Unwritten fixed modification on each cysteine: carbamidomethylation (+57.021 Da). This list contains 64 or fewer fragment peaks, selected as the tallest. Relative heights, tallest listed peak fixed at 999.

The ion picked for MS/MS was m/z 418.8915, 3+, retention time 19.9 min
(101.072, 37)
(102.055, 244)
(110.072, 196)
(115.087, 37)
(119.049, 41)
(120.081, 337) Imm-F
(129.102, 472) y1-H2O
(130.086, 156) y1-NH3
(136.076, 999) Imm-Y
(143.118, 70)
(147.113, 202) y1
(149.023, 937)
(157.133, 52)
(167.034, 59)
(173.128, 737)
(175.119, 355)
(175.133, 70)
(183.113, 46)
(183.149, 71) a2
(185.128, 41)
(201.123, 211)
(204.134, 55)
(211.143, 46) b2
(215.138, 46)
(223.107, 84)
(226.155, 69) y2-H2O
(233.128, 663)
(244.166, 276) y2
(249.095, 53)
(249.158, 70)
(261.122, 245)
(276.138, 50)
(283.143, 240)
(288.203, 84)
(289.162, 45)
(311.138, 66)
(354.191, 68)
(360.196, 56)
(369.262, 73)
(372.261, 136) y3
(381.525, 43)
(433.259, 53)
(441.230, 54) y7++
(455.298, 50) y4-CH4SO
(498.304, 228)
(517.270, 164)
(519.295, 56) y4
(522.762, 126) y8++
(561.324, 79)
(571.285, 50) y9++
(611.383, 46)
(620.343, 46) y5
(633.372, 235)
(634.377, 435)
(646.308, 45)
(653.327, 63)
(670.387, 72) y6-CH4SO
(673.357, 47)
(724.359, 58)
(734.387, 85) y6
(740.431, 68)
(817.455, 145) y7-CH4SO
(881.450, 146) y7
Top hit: LPYFNTM(ox)KPK
Estimated probability: 99%
Other candidates: none found
Modifications: oxidation on M7 | Elemental formula: C59H91N13O15S | Precursor mass error: +3.9 ppm | Share of listed intensity explained: 35% | Bond coverage: 9 of 9 | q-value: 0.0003 | Measured neutral mass: 1253.653 Da

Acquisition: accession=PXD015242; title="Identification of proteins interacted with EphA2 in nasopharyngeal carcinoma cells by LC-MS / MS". The material is from Homo sapiens. Conditions of this sample: strain: 5-8F nasopharyngeal carcinoma cell line; material: cell lysate; health: nasopharyngeal carcinoma; extract: anti-EphA2 co-immunoprecipitate, SDS-PAGE in-gel tryptic digest. Digestion was done with trypsin. Fragmentation by HCD; spectra measured on Q Exactive.